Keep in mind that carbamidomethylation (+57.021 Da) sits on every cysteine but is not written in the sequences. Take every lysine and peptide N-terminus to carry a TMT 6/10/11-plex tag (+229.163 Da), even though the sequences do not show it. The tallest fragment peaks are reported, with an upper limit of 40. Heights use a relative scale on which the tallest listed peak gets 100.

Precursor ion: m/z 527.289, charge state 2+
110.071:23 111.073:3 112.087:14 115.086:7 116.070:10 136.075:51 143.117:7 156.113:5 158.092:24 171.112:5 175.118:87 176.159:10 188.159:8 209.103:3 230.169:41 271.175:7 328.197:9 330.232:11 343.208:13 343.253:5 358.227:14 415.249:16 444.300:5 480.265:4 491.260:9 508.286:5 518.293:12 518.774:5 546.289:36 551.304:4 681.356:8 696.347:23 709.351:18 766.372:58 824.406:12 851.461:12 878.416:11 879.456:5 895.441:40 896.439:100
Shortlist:
* QGMYGLR (high, 99%)
Share of listed intensity explained: 63% | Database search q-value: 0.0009 | Protein match: Uncharacterized protein (NEMVEDRAFT_v1g124455, A7SN76) | Location: 21-27 | Protein's organism: Nematostella vectensis | Observed mass: 1052.563 Da
Fragment matches: y1 = 175.12, b5 = 766.37, imm Y = 136.08, tag ion = 230.17, b3 = 546.29, y1-NH3 = 158.09, y6 = 696.35, b4 = 709.35, b2 = 415.25, b1 = 358.23, imm R-NH3 = 112.09, a6 = 851.46, a1 = 330.23, y3-NH3 = 328.20, y4-NH3 = 491.26, a4 = 681.36, GL-CO internal = 143.12, y2-NH3 = 271.18, GL internal = 171.11, prec-NH3 2+ = 518.77, b6 = 879.46, y4 = 508.29

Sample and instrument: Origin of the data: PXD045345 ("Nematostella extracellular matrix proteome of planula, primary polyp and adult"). The sample was obtained from Nematostella vectensis. Conditions of this sample: material: decellularized mesoglea (extracellular matrix). Protein digestion was performed with trypsin. Acquisition instrument: Q Exactive.